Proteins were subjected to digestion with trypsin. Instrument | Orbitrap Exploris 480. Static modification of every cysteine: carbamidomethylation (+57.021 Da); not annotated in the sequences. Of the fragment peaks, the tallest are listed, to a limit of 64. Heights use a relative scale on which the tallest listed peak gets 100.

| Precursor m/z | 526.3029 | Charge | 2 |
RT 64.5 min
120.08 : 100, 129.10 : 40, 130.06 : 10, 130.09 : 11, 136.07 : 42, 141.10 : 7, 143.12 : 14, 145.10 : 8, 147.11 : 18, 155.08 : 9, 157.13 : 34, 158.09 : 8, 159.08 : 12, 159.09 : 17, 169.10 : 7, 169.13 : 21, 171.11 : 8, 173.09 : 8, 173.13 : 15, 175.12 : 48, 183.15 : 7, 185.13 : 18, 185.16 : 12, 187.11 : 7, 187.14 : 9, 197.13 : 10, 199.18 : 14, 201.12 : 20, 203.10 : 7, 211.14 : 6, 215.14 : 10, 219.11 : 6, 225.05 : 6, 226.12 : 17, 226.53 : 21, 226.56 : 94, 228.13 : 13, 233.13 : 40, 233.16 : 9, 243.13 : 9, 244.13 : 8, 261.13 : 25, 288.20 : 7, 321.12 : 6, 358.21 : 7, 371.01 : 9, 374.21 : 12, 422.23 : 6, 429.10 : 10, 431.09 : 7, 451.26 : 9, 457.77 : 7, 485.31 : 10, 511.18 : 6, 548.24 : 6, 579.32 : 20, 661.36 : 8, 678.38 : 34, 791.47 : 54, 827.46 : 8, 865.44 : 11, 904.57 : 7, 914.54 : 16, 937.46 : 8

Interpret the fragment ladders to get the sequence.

Precursor m/z 526.3029, charge 2+, neutral mass 1050.591 Da.

y series, reading in from the C-terminus, initial value water plus a proton (19.018):
y1 175.12: +156.10 = R
y2 288.20: +113.08 = L/I
y3 451.26: +163.06 = Y
y? 579.32: +128.06 = a gap that may be Q, or A + G (this step gives no order)
y? 678.38: +99.06 = V
y? 791.47: +113.09 = L/I
y? 904.57: +113.10 = L/I
Intact peptide (MH+) less the final y ion: 147.03 = M(+15.99)

The b series is read from the N-terminus and starts from a proton (1.007):
b2 261.13: +260.12 = a gap that may be L/I + M(+15.99), or P + Y (this step gives no order)
b3 374.21: +113.08 = L/I

The steps fix M[Oxidation]LLV(128.06 Da)YLR, where a mass stands for residues that they leave open. L stands for leucine or isoleucine, which have the same mass.

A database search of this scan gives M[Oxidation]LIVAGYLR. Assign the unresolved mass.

Gap 128.06 -> AG (128.059)
Total: 1050.590 Da calculated, 1050.591 Da from the precursor.

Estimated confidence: 99%
Fragment assignments: y7 = 791.47, y1 = 175.12, Imm-Y = 136.07, a2 = 233.13, y6 = 678.38, b2 = 261.13, y5 = 579.32, VAG internal = 228.13, b3 = 374.21, b2-CH4SO = 197.13, y3 = 451.26, y1-NH3 = 158.09, y6-NH3 = 661.36, y8 = 904.57, y2 = 288.20